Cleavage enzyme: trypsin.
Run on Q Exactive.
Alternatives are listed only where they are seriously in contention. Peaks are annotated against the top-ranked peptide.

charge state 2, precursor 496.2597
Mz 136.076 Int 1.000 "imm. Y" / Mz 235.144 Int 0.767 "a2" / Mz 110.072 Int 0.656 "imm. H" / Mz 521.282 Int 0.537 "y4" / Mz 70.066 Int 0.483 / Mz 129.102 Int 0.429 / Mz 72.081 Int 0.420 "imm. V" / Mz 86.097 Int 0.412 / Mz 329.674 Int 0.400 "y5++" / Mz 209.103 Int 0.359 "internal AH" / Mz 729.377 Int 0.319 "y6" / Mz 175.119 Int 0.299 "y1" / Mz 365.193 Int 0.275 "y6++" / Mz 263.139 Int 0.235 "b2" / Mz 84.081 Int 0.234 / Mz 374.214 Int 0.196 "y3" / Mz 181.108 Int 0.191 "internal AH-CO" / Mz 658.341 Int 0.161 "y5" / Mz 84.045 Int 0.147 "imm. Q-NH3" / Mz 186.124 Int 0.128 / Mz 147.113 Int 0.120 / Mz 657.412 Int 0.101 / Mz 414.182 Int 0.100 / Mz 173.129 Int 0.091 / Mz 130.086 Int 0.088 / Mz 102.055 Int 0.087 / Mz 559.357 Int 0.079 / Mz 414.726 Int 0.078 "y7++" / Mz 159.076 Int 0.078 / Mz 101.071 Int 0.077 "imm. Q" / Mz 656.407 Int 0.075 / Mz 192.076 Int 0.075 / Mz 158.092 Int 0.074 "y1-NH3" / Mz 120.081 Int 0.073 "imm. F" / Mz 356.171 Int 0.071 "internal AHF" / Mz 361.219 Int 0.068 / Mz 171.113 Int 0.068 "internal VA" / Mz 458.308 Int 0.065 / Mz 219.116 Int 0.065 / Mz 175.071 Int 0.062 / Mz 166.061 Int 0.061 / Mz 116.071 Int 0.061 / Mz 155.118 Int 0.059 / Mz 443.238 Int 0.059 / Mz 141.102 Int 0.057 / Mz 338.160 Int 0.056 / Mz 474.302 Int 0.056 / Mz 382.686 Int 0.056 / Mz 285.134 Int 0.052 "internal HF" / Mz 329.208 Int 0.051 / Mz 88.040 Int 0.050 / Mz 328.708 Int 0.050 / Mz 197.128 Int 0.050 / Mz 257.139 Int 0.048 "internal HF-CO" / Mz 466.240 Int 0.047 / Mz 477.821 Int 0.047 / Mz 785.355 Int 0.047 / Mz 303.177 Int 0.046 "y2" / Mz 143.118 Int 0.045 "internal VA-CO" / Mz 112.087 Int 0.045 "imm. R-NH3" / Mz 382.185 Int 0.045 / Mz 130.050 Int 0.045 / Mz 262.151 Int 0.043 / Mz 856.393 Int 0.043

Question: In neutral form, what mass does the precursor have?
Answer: Evaluating 2 × (m/z − 1.00728) gives 990.505 Da.

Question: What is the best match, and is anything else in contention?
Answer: YVAHFAQR
Certainty: confident

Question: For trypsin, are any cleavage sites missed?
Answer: None present.

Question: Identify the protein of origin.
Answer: Uncharacterized LOC115566868 (LOC115566868, A0A671W921), residues 164 to 171.